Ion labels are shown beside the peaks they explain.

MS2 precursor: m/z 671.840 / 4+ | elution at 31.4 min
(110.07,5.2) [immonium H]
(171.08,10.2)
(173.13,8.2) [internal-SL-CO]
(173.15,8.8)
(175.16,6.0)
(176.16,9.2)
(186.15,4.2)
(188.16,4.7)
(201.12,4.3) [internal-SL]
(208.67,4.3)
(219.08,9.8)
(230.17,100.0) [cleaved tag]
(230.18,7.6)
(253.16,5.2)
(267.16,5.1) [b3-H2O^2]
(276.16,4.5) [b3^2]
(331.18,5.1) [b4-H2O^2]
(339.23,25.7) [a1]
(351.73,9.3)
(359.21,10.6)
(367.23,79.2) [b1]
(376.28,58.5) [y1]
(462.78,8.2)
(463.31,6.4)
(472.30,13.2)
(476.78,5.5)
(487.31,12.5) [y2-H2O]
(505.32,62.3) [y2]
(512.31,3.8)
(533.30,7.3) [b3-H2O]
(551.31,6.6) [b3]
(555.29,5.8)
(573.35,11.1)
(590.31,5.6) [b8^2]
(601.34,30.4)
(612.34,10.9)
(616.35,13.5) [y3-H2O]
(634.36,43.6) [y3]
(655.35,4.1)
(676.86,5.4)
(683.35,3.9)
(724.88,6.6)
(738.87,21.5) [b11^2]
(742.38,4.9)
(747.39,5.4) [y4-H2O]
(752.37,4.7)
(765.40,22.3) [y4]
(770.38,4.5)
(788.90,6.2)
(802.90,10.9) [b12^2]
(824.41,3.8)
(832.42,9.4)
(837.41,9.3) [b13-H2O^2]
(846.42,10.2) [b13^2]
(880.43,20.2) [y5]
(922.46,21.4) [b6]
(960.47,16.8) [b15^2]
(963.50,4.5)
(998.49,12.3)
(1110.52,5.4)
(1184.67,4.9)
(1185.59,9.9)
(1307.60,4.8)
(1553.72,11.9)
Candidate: (tmt)-HPSQQDTRPAEQSLDMEEK(tmt)
Probability correct: 99%
Formula: C106[13C]8H184N30[15N]2O40S | Matched intensity: 67% | Backbone bonds with an ion: 12 of 18 | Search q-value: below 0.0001 | Protein: Band 4.1-like protein 1 (EPB41L1, Q9H4G0) | Organism: Homo sapiens | Measured neutral mass: 2683.331 Da | Residues the ladder does not order: P2-S3, Q4-D6, T7-R8, P9-E11

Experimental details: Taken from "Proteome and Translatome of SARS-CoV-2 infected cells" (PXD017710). Sample origin: Homo sapiens. The sample: run type: fraction series; material: cells; fraction: 3. The enzyme used for digestion was trypsin. Instrument used: Q Exactive HF. Fragmentation used: HCD.